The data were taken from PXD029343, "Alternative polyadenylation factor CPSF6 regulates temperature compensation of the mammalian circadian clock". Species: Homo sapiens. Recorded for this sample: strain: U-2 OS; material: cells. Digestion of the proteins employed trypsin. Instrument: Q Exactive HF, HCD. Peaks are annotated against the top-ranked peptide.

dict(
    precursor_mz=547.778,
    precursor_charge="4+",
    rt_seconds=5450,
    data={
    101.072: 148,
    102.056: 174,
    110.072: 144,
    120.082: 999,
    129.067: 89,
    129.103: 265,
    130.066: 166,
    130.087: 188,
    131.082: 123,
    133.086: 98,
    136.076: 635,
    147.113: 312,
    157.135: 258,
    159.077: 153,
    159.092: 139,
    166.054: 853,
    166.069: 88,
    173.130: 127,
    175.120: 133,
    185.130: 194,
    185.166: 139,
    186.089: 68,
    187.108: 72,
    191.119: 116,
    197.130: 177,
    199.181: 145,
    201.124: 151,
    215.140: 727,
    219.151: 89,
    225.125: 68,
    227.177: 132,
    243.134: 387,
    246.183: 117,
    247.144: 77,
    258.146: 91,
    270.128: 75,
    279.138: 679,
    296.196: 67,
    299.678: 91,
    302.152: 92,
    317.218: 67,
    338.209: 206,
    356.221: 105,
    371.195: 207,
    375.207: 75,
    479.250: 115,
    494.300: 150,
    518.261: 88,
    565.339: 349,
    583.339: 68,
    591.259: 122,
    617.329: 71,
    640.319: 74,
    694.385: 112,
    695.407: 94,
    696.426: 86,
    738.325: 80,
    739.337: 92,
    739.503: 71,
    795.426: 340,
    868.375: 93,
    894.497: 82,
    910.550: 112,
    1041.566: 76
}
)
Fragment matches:
mz,ion
147.113,y1
131.082,y2²⁺
302.152,y5²⁺
739.337,y12²⁺
243.134,b2
356.221,b3
129.103,y1-H2O
130.087,y1-NH3
225.125,b2-H2O
338.209,b3-H2O
102.056,a1
215.140,a2
110.072,immonium H
120.082,immonium F
Leading candidate: EIIELLFHKMTDDPMNNK
Assignment confidence: 90%
Modifications: none
Chemical formula: C96H154N24O30S2
Measured neutral mass: 2187.083 Da
Stretches of unproven order: E1-I2, E4-L6, F7-D13, P14-N16